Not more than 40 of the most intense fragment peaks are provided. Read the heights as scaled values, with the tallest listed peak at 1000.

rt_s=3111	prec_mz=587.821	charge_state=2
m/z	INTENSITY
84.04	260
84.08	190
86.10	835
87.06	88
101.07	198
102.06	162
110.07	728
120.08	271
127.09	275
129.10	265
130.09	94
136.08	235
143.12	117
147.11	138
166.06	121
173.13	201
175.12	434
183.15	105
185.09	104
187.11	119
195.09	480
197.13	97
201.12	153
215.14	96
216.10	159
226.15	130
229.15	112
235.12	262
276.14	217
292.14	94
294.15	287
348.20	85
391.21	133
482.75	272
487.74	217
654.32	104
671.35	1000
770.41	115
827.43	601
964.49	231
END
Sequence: IPHGVPGVQDR [high]
PTMs: none
Formula: C51H83N17O15
Share of listed intensity explained: 65%
Protein match: Collapsin response mediator protein 5.1 (dpysl5a, Q52PJ7)
Location: 344-354
Precursor neutral mass: 1173.627 Da
Assigned peaks: immonium Q-NH3 = 84.04; immonium L/I = 86.10; immonium Q = 101.07; immonium H = 110.07; y1+ = 175.12; a2+ = 183.15; int HG = 195.09; int VP = 197.13; int PH = 235.12; int PHG = 292.14; int HGV = 294.15; b3+ = 348.20; int PHGV = 391.21; y9++ = 482.75; y6-NH3+ = 654.32; y6+ = 671.35; y7+ = 770.41; y8+ = 827.43; y9+ = 964.49

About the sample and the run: The sample was taken from Danio rerio. Experimental condition: material: whole larvae; time: 6 days post fertilization. The peptides come from proteins digested with trypsin. The instrument in this experiment was Q Exactive.